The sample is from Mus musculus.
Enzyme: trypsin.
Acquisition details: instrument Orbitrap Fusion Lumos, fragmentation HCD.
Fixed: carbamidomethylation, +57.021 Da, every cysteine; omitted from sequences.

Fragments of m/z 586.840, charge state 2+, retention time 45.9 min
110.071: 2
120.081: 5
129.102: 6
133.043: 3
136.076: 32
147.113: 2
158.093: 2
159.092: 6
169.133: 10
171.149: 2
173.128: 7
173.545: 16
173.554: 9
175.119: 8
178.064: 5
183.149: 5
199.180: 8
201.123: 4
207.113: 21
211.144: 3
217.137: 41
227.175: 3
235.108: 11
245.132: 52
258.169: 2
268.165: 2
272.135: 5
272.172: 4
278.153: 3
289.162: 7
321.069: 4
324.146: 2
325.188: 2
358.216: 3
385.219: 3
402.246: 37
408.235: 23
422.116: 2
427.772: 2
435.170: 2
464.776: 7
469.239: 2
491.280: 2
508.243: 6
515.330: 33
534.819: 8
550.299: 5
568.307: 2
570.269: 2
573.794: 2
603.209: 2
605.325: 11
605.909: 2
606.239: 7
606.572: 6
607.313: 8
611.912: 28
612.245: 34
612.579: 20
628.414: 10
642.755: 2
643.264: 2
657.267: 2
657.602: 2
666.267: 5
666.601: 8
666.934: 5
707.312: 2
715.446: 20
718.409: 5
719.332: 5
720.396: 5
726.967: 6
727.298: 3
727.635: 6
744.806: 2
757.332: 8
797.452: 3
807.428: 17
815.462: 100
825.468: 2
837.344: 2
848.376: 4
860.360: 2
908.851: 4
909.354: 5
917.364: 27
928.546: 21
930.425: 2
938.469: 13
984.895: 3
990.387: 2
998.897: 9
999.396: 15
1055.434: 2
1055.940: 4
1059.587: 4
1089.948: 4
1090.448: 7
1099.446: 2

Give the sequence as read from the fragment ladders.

Precursor at m/z 586.840 and 2+, hence neutral mass 1171.665 Da.

y ions read from the C-terminal end; the starting point is water plus a proton (19.018):
y1 147.113: +128.095 = K
y 491.280: +344.167 = a gap, left open
y 605.325: +114.045 = N
y 718.409: +113.084 = L/I
y 815.462: +97.053 = P
y 928.546: +113.084 = L/I
y 1059.587: +131.041 = M
What is left from the last y ion to MH+: 113.09 = L/I

b ladder, starting at 1.007 for a proton, read from the N-terminus:
b2 245.132: +244.125 = a mass that would fit F + P, or L/I + M
b3 358.216: +113.084 = L/I

Partial sequence: LMLPLN[344.167]K. L is written for L/I.

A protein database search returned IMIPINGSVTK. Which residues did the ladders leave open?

GSVT accounts for the 344.167 gap (calc. 344.170).
The peptide's calculated mass is 1171.663 Da.

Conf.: confident, 99%
Annotation: 129.102 is y1-H2O | 147.113 is y1 | 217.137 is a2 | 245.132 is b2 | 325.188 is internal PIN | 358.216 is b3 | 408.235 is y8++ | 464.776 is y9++ | 469.239 is internal PINGS | 491.280 is y5 | 568.307 is internal PINGSV | 605.325 is y6 | 718.409 is y7 | 797.452 is y8-H2O | 815.462 is y8 | 928.546 is y9 | 1059.587 is y10